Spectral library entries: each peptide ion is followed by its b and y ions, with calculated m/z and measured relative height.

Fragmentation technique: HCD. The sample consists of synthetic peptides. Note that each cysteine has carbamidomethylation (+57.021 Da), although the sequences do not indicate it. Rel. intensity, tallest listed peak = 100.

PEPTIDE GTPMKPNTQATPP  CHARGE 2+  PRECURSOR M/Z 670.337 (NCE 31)
116.071 <4> "y1"
159.076 <1> "b2"
213.123 <100> "y2"
256.129 <1> "b3"
314.171 <3> "y3"
385.208 <1> "y4"
387.170 <1> "b4"
414.208 <1> "b8^2"
478.237 <1> "b9^2"
513.755 <1> "b10^2"
515.265 <1> "b5"
564.279 <1> "b11^2"
591.303 <1> "y11^2"
612.317 <1> "b6"
612.806 <1> "b12^2"
726.360 <1> "b7"
825.410 <1> "y8"
827.408 <1> "b8"
953.505 <1> "y9"
955.467 <1> "b9"
1026.504 <2> "b10"
1084.546 <1> "y10"
1127.551 <15> "b11"
1181.598 <1> "y11"

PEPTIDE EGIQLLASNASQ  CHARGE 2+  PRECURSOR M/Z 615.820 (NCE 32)
147.076 <100> "y1"
187.071 <9> "b2"
234.108 <67> "y2"
300.155 <7> "b3"
305.146 <4> "y3"
428.214 <19> "b4"
541.298 <17> "b5"
577.258 <5> "y6"
654.382 <13> "b6"
725.419 <5> "b7"

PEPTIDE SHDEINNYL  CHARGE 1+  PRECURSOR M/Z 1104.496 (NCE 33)
225.098 <56> "b2"
340.125 <51> "b3"
469.168 <100> "b4"
582.252 <24> "b5"
696.295 <16> "b6"
810.338 <16> "b7"
973.401 <14> "b8"

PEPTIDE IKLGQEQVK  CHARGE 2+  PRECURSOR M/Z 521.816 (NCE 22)
147.113 <5> "y1"
242.186 <37> "b2"
246.181 <2> "y2"
355.270 <8> "b3"
374.240 <3> "y3"
465.274 <30> "y8^2"
503.282 <2> "y4"
540.350 <1> "b5"
631.341 <2> "y5"
669.393 <2> "b6"
688.362 <28> "y6"
797.452 <1> "b7"
801.446 <100> "y7"
896.520 <9> "b8"

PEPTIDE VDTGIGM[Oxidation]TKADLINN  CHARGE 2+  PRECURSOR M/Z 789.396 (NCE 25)
133.061 <7> "y1"
215.103 <20> "b2"
247.104 <100> "y2"
316.150 <15> "b3"
360.188 <25> "y3"
373.172 <32> "b4"
473.272 <4> "y4"
486.256 <46> "b5"
543.277 <6> "b6"
546.771 <1> "y10^2"
553.263 <17> "b11^2"
588.299 <2> "y5"
603.313 <4> "y11^2"
609.805 <42> "b12^2"
631.824 <3> "y12^2"
659.336 <3> "y6"
666.347 <23> "b13^2"
682.348 <17> "y13^2"
690.313 <11> "b7"
723.369 <24> "b14^2"
739.861 <4> "y14^2"
787.431 <8> "y7"
791.360 <8> "b8"
888.479 <12> "y8"
919.455 <6> "b9"
990.492 <9> "b10"
1035.514 <9> "y9"
1092.535 <64> "y10"
1105.519 <21> "b11"
1205.620 <6> "y11"
1218.604 <57> "b12"
1262.641 <8> "y12"
1331.688 <60> "b13"
1363.689 <2> "y13"

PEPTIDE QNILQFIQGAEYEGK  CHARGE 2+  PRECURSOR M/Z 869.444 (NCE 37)
147.113 <9> "y1"
204.134 <47> "y2"
243.109 <100> "b2"
333.177 <23> "y3"
356.193 <67> "b3"
469.277 <9> "b4"
496.240 <47> "y4"
597.336 <2> "b5"
625.283 <27> "y5"
696.320 <15> "y6"
744.404 <2> "b6"
753.341 <62> "y7"
881.400 <19> "y8"
994.484 <27> "y9"
1141.552 <26> "y10"
1269.611 <10> "y11"
1382.695 <6> "y12"

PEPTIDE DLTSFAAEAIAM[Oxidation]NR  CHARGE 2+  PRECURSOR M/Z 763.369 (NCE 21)
175.119 <6> "y1"
229.118 <15> "b2"
289.162 <20> "y2"
330.166 <16> "b3"
417.198 <5> "b4"
436.197 <38> "y3"
507.234 <100> "y4"
555.274 <6> "y10^2"
564.266 <12> "b5"
598.790 <6> "y11^2"
620.318 <49> "y5"
635.304 <29> "b6"
649.314 <21> "y12^2"
691.356 <58> "y6"
706.341 <21> "b7"
820.398 <58> "y7"
835.383 <18> "b8"
891.435 <81> "y8"
906.420 <38> "b9"
962.472 <85> "y9"
1019.504 <27> "b10"
1090.542 <13> "b11"
1109.541 <33> "y10"
1196.573 <21> "y11"
1237.577 <6> "b12"
1297.620 <6> "y12"

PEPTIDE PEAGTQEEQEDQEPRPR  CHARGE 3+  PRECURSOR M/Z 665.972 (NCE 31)
227.103 <29> "b2"
263.166 <15> "y4^2"
272.172 <6> "y2"
298.140 <15> "b3"
391.717 <11> "y6^2"
642.302 <12> "y10^2"
706.824 <13> "y11^2"
770.853 <10> "y12^2"
821.377 <12> "y13^2"
849.888 <40> "y14^2"
885.406 <100> "y15^2"
949.927 <45> "y16^2"

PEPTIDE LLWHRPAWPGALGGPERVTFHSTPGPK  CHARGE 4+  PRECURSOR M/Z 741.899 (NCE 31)
147.113 <14> "y1"
227.175 <24> "b2"
244.166 <21> "y2"
301.187 <7> "y3"
398.240 <67> "y4"
437.756 <9> "b7^2"
499.287 <9> "y5"
530.796 <26> "b8^2"
550.314 <6> "b4"
579.322 <6> "b9^2"
586.320 <16> "y6"
603.320 <6> "y18^3"
607.833 <14> "b10^2"
635.671 <65> "y19^3"
643.351 <31> "b11^2"
699.893 <9> "b12^2"
706.415 <8> "b5"
721.376 <7> "y21^3"
723.378 <7> "y7"
726.883 <6> "y13^2"
755.394 <20> "y14^2"
783.905 <81> "y15^2"
805.761 <27> "y23^3"
840.447 <30> "y16^2"
851.447 <73> "y24^3"
870.447 <8> "y8"
874.505 <12> "b7"
875.965 <19> "y17^2"
904.476 <40> "y18^2"
913.474 <100> "y25^3"
951.168 <9> "y26^3"
953.003 <80> "y19^2"
1060.584 <39> "b8"
1130.087 <10> "y22^2"

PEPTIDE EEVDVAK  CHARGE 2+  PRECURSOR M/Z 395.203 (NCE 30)
147.113 <62> "y1"
218.150 <80> "y2"
259.092 <6> "b2"
266.160 <3> "y5^2"
317.218 <45> "y3"
432.245 <100> "y4"
531.314 <60> "y5"
660.356 <2> "y6"

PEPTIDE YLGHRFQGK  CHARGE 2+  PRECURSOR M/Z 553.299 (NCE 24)
147.113 <6> "y1"
204.134 <22> "y2"
277.155 <29> "b2"
332.193 <8> "y3"
334.176 <4> "b3"
386.714 <16> "y6^2"
415.225 <100> "y7^2"
451.735 <13> "b7^2"
471.235 <5> "b4"
471.767 <43> "y8^2"
479.261 <8> "y4"
480.246 <14> "b8^2"
627.336 <11> "b5"
635.362 <13> "y5"
772.421 <9> "y6"
774.405 <8> "b6"
829.443 <94> "y7"
902.463 <25> "b7"
942.527 <3> "y8"
959.485 <8> "b8"

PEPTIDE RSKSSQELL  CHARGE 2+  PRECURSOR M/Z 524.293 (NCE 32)
132.102 <17> "y1"
244.140 <6> "b2"
245.186 <30> "y2"
273.653 <2> "b5^2"
337.683 <9> "b6^2"
372.235 <10> "b3"
374.229 <2> "y3"
402.204 <58> "b7^2"
458.746 <100> "b8^2"
546.299 <10> "b5"
674.358 <33> "b6"
803.401 <86> "b7"
916.485 <17> "b8"

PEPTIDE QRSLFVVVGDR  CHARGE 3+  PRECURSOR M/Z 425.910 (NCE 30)
175.119 <43> "y1"
223.622 <4> "y4^2"
273.156 <1> "y5^2"
285.167 <3> "b2"
290.146 <3> "y2"
316.679 <3> "b5^2"
347.167 <63> "y3"
366.214 <1> "b6^2"
372.199 <4> "b3"
446.236 <100> "y4"
485.283 <30> "b4"
545.304 <67> "y5"
632.352 <91> "b5"
644.373 <14> "y6"
731.420 <64> "b6"
830.488 <19> "b7"

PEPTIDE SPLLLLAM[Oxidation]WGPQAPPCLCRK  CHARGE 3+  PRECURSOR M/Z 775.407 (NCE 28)
147.113 <8> "y1"
185.092 <25> "b2"
298.176 <71> "b3"
411.260 <55> "b4"
417.210 <6> "y6^2"
465.736 <51> "y7^2"
501.255 <5> "y8^2"
524.344 <42> "b5"
613.810 <27> "y10^2"
637.428 <17> "b6"
642.321 <24> "y11^2"
708.465 <8> "b7"
735.361 <34> "y12^2"
808.878 <23> "y13^2"
833.412 <10> "y6"
844.397 <76> "y14^2"
900.939 <75> "y15^2"
930.465 <63> "y7"
957.481 <100> "y16^2"
1001.502 <21> "y8"
1014.023 <50> "y17^2"
1070.565 <26> "y18^2"
1098.602 <10> "b10"
1226.613 <13> "y10"
1283.635 <10> "y11"
1394.750 <6> "b13"